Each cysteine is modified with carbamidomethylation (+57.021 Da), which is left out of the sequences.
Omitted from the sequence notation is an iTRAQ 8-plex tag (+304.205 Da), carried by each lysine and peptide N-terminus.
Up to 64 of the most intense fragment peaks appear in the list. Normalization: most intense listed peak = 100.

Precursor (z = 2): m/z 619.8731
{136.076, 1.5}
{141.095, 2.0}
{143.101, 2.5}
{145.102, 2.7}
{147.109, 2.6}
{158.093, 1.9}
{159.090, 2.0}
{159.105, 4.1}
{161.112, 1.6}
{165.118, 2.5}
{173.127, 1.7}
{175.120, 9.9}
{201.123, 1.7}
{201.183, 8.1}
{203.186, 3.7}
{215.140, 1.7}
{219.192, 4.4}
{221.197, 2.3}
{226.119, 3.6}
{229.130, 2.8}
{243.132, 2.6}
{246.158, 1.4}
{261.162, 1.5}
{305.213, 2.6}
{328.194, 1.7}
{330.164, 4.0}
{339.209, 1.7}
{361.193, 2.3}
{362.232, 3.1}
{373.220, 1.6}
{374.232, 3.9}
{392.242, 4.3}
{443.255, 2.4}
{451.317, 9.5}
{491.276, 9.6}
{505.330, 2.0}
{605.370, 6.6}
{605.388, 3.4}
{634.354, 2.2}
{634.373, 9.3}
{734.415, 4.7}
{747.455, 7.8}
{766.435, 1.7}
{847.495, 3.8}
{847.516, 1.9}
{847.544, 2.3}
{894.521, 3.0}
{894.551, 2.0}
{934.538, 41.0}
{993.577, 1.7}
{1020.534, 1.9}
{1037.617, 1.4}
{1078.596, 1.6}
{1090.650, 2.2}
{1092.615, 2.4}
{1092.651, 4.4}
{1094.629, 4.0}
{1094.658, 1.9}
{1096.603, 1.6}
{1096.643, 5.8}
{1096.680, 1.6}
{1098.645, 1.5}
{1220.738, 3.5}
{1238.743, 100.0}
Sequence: SLELFVAR
Reliability: firm, 99%
Could also be: none
Calculated monoisotopic mass: 1237.7337 Da; Precursor mass error: -1.7 ppm; Bond coverage: 7 of 7; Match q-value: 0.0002; Observed mass: 1237.732 Da
Fragment assignments:
158.093	y(1)-17
175.120	y(1)
229.130	y(2)-17
246.158	y(2)
305.213	cleaved tag
328.194	y(3)-17
392.242	b(1)
505.330	b(2)
605.370	y(5)
634.373	b(3)
734.415	y(6)
747.455	b(4)
847.495	y(7)
894.521	b(5)
993.577	b(6)
1238.743	prec

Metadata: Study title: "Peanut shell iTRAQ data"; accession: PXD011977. Sample source (organism): Arachis hypogaea. Proteins were digested with trypsin. MS used: TripleTOF 5600.